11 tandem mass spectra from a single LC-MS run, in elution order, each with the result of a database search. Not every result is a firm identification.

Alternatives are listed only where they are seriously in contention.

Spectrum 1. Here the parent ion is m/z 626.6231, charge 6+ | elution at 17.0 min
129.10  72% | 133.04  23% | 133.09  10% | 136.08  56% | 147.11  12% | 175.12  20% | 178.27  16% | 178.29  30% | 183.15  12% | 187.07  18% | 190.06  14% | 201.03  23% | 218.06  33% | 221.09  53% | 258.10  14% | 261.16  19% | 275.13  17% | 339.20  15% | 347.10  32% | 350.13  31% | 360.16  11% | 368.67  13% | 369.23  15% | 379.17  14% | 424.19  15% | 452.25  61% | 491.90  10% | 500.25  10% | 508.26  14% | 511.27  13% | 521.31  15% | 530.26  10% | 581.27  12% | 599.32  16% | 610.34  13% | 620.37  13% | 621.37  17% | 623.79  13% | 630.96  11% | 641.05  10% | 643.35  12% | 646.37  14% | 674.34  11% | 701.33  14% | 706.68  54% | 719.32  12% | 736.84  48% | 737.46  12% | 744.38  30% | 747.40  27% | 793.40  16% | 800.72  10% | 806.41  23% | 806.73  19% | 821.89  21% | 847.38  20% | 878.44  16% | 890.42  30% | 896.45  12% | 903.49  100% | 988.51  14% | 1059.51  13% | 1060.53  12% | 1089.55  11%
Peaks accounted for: y1 = 175.12 | y4 = 511.27 | y5 = 610.34 | y6 = 747.40 | y7 = 878.44 | y8 2+ = 508.26 | y10 2+ = 623.79 | y12 2+ = 736.84 | y14 2+ = 821.89 | y15 2+ = 890.42 | y17 3+ = 674.34 | y18 2+ = 1059.51 | y18 3+ = 706.68 | y19 3+ = 744.38 | b2 = 218.06 | a2 = 190.06 | internal-PLQ = 339.20 | internal-C[+57.0215]GE = 347.10 | internal-PGHS = 379.17 | internal-PLQHGL = 646.37 | Imm-C(cam) = 133.04
Proposed peptide: GC[+57.0215]PGHSPQDQLC[+57.0215]GELPLQHGLPEAC[+57.0215]HMHVQHAR with an M+1 precursor
Conf.: very likely, 90%
Residues the ladder does not order: G1-C2, P3-E14, L17-Q18, G20-L21, P22-E23, A24-C25, Q30-A32

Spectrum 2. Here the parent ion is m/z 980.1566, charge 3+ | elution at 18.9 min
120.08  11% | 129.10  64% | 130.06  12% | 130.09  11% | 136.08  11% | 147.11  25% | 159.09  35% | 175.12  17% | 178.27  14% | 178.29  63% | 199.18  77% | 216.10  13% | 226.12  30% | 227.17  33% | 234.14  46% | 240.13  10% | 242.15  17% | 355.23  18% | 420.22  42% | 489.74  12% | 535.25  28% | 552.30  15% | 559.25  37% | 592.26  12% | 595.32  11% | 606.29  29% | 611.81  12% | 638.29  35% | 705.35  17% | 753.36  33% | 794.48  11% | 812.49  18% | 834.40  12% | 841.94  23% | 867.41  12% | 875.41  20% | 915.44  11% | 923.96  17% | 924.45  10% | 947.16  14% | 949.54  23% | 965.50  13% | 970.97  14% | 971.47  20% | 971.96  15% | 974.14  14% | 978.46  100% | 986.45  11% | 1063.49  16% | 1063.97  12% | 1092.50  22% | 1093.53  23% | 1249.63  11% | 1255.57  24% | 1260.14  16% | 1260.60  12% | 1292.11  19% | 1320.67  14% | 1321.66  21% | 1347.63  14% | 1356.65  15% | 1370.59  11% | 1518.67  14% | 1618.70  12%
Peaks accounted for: y1 = 147.11 | y2 = 234.14 | y3 = 420.22 | y4 = 535.25 | y5 = 606.29 | y6 = 753.36 | y8 = 978.46 | y8 2+ = 489.74 | y9 = 1092.50 | y10 = 1255.57 | y11 = 1370.59 | y13 = 1618.70 | y18 2+ = 1063.49 | y22 2+ = 1292.11 | b2 = 227.17 | b3 = 355.23 | b7 = 812.49 | b8 = 949.54 | b15 2+ = 841.94 | y1-H2O = 129.10 | y1-NH3 = 130.09 | y17-NH3 2+ = 986.45 | y23-NH3 2+ = 1347.63 | b7-H2O = 794.48 | a2 = 199.18 | precursor-NH3 3+ = 974.14 | internal-QS = 216.10 | internal-PQ = 226.12 | internal-LQ = 242.15 | internal-PQFAD = 559.25 | Imm-F = 120.08 | Imm-Y = 136.08 | Imm-W = 159.09
Proposed peptide: ILQSEKIHQGGKTFDYNPQFADWSK with an M+1 precursor
Conf.: near certain, 99%
Residues the ladder does not order: S4-I7, Q9-K12, T13-F14, P18-Q19

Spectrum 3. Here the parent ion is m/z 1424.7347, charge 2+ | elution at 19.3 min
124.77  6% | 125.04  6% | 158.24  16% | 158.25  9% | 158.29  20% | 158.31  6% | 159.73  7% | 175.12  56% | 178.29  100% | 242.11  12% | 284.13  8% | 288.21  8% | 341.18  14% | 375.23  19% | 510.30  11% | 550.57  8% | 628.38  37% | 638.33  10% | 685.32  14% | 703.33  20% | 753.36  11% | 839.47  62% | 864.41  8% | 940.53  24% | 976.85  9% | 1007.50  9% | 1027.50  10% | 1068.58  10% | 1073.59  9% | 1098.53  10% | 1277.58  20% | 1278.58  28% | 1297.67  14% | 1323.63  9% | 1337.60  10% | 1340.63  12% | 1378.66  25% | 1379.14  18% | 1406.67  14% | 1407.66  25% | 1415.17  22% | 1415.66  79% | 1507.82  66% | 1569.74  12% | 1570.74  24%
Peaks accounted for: y1 = 175.12 | y3 = 375.23 | y6 = 628.38 | y8 = 839.47 | y9 = 940.53 | y10 = 1068.58 | y12 = 1297.67 | y14 = 1507.82 | b7 = 703.33 | b10 = 1027.50 | b11 = 1098.53 | b13 = 1340.63 | b3-H2O = 242.11 | b4-H2O = 341.18 | b7-H2O = 685.32 | b13-NH3 = 1323.63 | internal-PVQANQ = 638.33
Proposed peptide: TGTVTQDPVQANQPLTQQTPNPGVSLR with an M+1 precursor
Conf.: very likely, 90%
Residues the ladder does not order: T1-D7, P8-Q10, N12-Q13, P14-L15, T16-Q17, P20-N21, P22-V24, S25-L26

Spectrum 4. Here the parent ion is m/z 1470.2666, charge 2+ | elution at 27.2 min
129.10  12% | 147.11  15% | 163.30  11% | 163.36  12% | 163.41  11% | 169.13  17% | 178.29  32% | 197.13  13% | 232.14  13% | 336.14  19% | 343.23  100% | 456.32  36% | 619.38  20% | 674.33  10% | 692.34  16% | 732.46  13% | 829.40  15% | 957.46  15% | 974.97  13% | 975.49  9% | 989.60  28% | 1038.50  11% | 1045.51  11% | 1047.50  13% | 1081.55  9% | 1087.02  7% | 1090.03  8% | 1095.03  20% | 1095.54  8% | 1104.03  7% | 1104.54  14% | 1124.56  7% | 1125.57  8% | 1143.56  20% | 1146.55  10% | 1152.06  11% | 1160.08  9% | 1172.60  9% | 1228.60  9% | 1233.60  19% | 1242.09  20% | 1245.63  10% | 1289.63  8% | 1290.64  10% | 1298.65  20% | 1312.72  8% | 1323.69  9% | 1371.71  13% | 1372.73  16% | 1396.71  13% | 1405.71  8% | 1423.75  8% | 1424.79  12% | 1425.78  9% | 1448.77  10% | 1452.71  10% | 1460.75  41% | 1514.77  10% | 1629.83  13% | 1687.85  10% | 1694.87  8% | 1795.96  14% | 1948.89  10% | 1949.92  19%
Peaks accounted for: y1 = 147.11 | y3 = 343.23 | y4 = 456.32 | y5 = 619.38 | y6 = 732.46 | y9 = 989.60 | b3 = 336.14 | b6 = 692.34 | b7 = 829.40 | b8 = 957.46 | b10 = 1143.56 | b18 = 1948.89 | b18 2+ = 974.97 | b22 2+ = 1160.08 | y1-H2O = 129.10 | y22-NH3 2+ = 1172.60 | b6-H2O = 674.33 | b21-NH3 2+ = 1095.03 | b24-NH3 2+ = 1289.63 | precursor-NH3 2+ = 1460.75 | internal-PV-CO = 169.13 | internal-PV = 197.13
Proposed peptide: FGMLKDHQSVTGNVTAFDGSILYLPVK with an M+2 precursor
Conf.: likely, 65%
Competing matches: FGMLKDHQSVTGN[+0.9840]VTAFDGSILYLPVK with an M+1 precursor - long shot, 20%
A deamidated peptide is hard to tell from a heavier isotope of the unmodified one.

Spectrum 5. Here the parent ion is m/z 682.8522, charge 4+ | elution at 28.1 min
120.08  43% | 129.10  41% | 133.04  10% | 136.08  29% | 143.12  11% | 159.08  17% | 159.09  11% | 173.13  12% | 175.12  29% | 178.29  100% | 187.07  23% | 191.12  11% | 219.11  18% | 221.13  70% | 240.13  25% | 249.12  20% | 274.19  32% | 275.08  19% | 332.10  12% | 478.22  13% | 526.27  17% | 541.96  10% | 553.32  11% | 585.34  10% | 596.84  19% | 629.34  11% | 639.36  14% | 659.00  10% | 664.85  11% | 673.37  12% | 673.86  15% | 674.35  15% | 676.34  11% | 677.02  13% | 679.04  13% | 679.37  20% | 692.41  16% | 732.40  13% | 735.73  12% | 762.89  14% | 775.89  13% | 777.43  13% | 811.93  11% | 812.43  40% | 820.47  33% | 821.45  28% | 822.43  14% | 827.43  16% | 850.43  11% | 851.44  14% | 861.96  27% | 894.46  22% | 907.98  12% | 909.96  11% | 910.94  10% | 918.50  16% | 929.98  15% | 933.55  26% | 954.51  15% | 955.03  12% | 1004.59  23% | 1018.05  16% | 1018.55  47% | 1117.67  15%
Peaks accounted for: y1 = 175.12 | y2 = 274.19 | y4 = 526.27 | y5 = 639.36 | y13 2+ = 762.89 | y14 2+ = 812.43 | y14 3+ = 541.96 | y15 2+ = 861.96 | y16 2+ = 918.50 | y19 2+ = 1018.05 | y19 3+ = 679.04 | y21 3+ = 735.73 | b2 = 249.12 | b16-H2O 2+ = 822.43 | a2 = 221.13 | internal-NC[+57.0215]G = 332.10 | Imm-F = 120.08 | Imm-C(cam) = 133.04 | y19 3+ isotope = 679.37 | y19 2+ isotope = 1018.55
Proposed peptide: TFNC[+57.0215]GIGAALVVSKDQAEQVLHDVR with an M+1 precursor
Conf.: very likely, 85%
Residues the ladder does not order: T1-F2, N3-C4, G5-I6, G7-A9, S13-V20, H22-D23

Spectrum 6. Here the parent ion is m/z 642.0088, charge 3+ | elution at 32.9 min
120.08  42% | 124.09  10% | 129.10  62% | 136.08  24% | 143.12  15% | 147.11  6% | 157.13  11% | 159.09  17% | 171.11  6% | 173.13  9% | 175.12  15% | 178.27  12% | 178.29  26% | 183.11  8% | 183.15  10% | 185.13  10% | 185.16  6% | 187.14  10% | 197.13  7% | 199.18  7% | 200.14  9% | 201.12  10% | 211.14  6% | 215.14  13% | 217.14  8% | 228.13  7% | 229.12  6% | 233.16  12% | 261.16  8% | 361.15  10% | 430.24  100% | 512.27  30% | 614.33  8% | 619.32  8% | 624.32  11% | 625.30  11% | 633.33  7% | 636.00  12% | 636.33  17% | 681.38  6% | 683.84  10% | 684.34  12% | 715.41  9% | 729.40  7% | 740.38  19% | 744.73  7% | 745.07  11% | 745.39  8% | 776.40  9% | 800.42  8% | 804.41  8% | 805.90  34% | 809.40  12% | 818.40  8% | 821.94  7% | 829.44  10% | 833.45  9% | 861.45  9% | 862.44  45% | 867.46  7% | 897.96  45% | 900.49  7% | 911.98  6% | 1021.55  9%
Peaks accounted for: y1 = 175.12 | y8 2+ = 512.27 | y10 2+ = 619.32 | y11 2+ = 683.84 | y12 2+ = 740.38 | y13 2+ = 805.90 | y14 2+ = 862.44 | y15 2+ = 897.96 | b2 = 200.14 | b8 = 900.49 | b14 2+ = 818.40 | b2-NH3 = 183.11 | b14-H2O 2+ = 809.40 | precursor-NH3 3+ = 636.00 | Imm-Y = 136.08 | precursor-NH3 3+ isotope = 636.33 | y11 2+ isotope = 684.34
Proposed peptide: KAIMIEVDDRTEAYLR with an M+1 precursor
Conf.: near certain, 99%
Residues the ladder does not order: V7-D8, D9-Y14

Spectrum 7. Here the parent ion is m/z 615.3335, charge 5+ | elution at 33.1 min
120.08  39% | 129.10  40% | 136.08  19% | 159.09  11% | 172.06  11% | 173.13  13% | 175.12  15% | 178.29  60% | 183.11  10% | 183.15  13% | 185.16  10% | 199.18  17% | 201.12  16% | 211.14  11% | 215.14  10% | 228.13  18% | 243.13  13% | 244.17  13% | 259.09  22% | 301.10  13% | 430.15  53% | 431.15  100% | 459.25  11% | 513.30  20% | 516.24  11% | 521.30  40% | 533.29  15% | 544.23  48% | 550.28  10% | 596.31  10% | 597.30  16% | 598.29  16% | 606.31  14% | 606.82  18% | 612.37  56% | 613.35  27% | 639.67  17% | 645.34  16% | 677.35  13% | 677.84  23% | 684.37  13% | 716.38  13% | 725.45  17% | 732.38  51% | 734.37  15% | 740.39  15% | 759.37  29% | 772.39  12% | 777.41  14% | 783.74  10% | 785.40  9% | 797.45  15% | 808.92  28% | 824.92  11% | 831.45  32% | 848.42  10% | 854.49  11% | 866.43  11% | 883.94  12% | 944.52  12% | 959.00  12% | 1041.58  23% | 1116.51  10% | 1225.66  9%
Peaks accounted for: y1 = 175.12 | y3 = 459.25 | y5 = 645.34 | y6 = 732.38 | y7 = 831.45 | y8 = 944.52 | y9 = 1041.58 | y9 2+ = 521.30 | y11 = 1225.66 | y14 2+ = 785.40 | y17 2+ = 959.00 | y17 3+ = 639.67 | y19 3+ = 716.38 | b5 = 513.30 | b6 = 612.37 | b7 = 725.45 | b8 = 854.49 | b2-NH3 = 183.11 | Imm-F = 120.08
Proposed peptide: AKLAEVLEAVMPHLDQTPSPLVSSVFHR with an M+1 precursor
Conf.: near certain, 99%
Residues the ladder does not order: A1-E5, V10-M11, P12-L14, D15-T17, P18-S19, S24-V25, F26-H27

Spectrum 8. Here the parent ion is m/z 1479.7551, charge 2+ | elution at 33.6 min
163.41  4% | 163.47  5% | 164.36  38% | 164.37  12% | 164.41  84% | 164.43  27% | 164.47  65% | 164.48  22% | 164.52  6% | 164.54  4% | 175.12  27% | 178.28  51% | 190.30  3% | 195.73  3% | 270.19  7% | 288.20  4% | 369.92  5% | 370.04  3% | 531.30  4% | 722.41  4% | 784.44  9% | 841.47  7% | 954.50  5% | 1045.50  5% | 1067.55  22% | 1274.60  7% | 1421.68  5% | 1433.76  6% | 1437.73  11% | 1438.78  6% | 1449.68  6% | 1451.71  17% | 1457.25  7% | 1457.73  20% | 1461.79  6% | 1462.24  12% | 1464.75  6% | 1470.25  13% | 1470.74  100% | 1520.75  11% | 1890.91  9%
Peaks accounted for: y1 = 175.12 | y2 = 288.20 | y6 = 722.41 | y8 = 1045.50 | y11 = 1274.60 | y12 = 1421.68 | y13 = 1520.75 | y17 = 1890.91 | b2 = 270.19 | b5 = 531.30 | b8 = 784.44 | b9 = 841.47 | b11 = 1067.55 | b15 = 1437.73 | precursor-H2O 2+ = 1470.25 | precursor-NH3 2+ = 1470.74
Proposed peptide: RLGFGGPVGPEAGLEVFGTAYC[+57.0215]SALYLR with an M+1 precursor
Conf.: very likely, 90%
Residues the ladder does not order: R1-L2, G3-G5, G6-V8, P10-E11, A12-E15, G18-A20, Y21-C22, S23-Y26

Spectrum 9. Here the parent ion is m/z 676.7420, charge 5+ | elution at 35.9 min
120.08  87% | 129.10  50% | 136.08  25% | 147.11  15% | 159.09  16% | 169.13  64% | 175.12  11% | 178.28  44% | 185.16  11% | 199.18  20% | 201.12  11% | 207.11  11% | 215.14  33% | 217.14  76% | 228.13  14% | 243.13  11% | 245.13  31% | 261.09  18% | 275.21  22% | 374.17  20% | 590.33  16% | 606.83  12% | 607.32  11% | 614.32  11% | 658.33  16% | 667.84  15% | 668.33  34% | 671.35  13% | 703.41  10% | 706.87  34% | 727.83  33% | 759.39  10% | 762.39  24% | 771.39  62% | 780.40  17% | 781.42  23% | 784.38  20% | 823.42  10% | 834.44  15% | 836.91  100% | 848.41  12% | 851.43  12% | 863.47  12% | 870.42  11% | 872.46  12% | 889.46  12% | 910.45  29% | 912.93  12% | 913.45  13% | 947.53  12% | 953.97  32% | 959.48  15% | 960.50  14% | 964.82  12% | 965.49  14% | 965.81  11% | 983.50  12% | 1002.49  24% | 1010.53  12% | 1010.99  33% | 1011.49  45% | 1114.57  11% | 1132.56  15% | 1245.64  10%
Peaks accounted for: y1 = 147.11 | y2 = 275.21 | y4 = 590.33 | y5 = 703.41 | y6 = 834.44 | y7 = 947.53 | y9 2+ = 606.83 | y10 2+ = 671.35 | y11 2+ = 706.87 | y12 2+ = 771.39 | y13 2+ = 836.91 | y14 2+ = 910.45 | y15 2+ = 953.97 | y16 2+ = 1010.99 | y24 3+ = 964.82 | y25 3+ = 1002.49 | b2 = 245.13 | b3 = 374.17 | b10 = 1132.56 | b11 = 1245.64 | b14 2+ = 780.40 | y1-H2O = 129.10 | y12-H2O 2+ = 762.39 | b11-H2O 2+ = 614.32 | a2 = 217.14 | internal-LS = 201.12 | internal-TL = 215.14 | internal-LN = 228.13 | internal-EL = 243.13 | internal-ME = 261.09 | Imm-F = 120.08 | Imm-W = 159.09 | y16 2+ isotope = 1011.49
Proposed peptide: LMELSEEKATLLNSFMEAEHQIMLWEKK with an M+1 precursor
Conf.: near certain, 99%
Residues the ladder does not order: L1-M2, S5-T10, H20-Q21, W25-E26

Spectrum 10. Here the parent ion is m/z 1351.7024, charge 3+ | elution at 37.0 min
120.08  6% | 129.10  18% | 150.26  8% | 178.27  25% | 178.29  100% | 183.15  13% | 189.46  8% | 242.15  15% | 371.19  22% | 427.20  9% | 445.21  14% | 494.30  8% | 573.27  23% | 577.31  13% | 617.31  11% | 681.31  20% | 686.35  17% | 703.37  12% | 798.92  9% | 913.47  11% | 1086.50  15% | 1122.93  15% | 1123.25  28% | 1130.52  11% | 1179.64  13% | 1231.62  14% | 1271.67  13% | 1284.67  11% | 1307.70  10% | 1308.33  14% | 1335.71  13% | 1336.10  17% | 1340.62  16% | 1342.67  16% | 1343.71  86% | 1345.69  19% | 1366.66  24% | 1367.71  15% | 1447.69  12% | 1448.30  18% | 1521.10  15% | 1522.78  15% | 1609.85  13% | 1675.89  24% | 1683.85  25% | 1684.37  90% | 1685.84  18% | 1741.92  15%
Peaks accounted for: y5 = 577.31 | y11 = 1179.64 | y16 = 1609.85 | y26 2+ = 1343.71 | y32 2+ = 1683.85 | b2 = 242.15 | b3 = 371.19 | b5 = 573.27 | b6 = 686.35 | b12 = 1366.66 | precursor-NH3 3+ = 1345.69 | internal-EMAL = 445.21 | internal-PMMLAH = 681.31 | Imm-F = 120.08 | y32 2+ isotope = 1684.37
Proposed peptide: IQEMALPMMLAHPPQNLIAQSQSGTGKTAAFVLAMLSR with an M+1 precursor
Conf.: toss-up, 55%

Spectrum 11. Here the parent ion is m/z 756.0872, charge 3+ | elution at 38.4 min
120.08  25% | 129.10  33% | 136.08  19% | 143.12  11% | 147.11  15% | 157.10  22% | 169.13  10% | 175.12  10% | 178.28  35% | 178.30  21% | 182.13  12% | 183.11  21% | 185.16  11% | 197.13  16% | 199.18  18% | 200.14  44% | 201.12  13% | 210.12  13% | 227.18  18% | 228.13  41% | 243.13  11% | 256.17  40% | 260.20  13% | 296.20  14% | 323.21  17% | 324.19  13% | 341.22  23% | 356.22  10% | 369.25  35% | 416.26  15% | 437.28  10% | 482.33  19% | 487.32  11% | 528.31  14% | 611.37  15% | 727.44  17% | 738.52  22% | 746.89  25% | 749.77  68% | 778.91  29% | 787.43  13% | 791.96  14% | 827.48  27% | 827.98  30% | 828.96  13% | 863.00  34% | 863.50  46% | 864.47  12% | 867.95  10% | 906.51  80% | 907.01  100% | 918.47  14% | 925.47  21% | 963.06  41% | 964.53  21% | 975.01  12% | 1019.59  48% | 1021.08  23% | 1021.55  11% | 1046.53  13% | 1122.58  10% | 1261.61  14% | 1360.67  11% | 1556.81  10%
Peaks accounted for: y1 = 175.12 | y4 = 416.26 | y7 = 787.43 | y8 = 918.47 | y9 = 1046.53 | y11 = 1261.61 | y12 = 1360.67 | y14 = 1556.81 | y14 2+ = 778.91 | b1 = 157.10 | b2 = 256.17 | b3 = 369.25 | b4 = 482.33 | b5 = 611.37 | a1 = 129.10 | internal-VPV = 296.20 | internal-LLE = 356.22
Proposed peptide: [+43.0058]-LVLLEVPVVSQQMEELGLAR
Conf.: very likely, 90%
Residues the ladder does not order: P7-V8, S10-Q11, E14-L16, G17-A19

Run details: The biological source of the sample is Mus musculus. The study asks how the NMD endonuclease SMG6 acts in male germ cells and whether it links to the chromatoid body and the piRNA pathway. Testis lysates from adult mice were immunoprecipitated with anti-SMG6, anti-SMG7 or rabbit IgG control, and the bound proteins were identified by mass spectrometry. The sample: material: chromatoid body from testis; genotype: control (Smg6 floxed, Ngn3-Cre negative); extract: DDX4 immunoprecipitation (chromatoid body isolation). Protease used: trypsin. Fragmentation: HCD; instrument: LTQ Orbitrap Elite.